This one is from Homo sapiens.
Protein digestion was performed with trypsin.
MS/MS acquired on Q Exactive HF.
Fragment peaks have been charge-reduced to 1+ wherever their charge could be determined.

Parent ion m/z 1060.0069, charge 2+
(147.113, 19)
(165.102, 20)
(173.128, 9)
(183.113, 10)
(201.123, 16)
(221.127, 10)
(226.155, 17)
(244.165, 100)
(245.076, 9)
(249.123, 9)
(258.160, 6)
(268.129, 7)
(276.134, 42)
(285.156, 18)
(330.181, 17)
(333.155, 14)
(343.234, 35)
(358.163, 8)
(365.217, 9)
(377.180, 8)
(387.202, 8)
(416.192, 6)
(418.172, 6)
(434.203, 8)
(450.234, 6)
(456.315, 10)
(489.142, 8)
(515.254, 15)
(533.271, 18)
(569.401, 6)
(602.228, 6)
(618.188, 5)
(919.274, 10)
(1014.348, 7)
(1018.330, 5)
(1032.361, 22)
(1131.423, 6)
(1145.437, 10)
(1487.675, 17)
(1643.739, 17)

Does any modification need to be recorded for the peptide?
Negative.

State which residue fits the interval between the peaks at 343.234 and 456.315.
The interval measures 113.081 and matches leucine or isoleucine (L/I), residue mass 113.084.

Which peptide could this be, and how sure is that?
VTFQGVGDEEDEDEIIVPK (confidence 99%)

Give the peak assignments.
  147.113 y1
  173.128 a2
  183.113 b2-H2O
  201.123 b2
  221.127 int TF-CO
  226.155 y2-H2O
  244.165 y2
  245.076 int DE
  249.123 int TF
  276.134 int FQ
  285.156 int QGV
  330.181 b3-H2O
  333.155 int FQG
  343.234 y3
  358.163 int DEI
  377.180 int TFQ
  434.203 int TFQG
  456.315 y4
  489.142 int DEED
  533.271 b5
  569.401 y5
  1487.675 y13

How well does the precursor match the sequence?
-0.6 ppm, based on a calculated m/z of 1060.0075.

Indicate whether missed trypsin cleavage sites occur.
No site was missed.

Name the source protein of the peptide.
CD2 antigen cytoplasmic tail-binding protein 2 (CD2BP2, O95400), residues 6 to 24.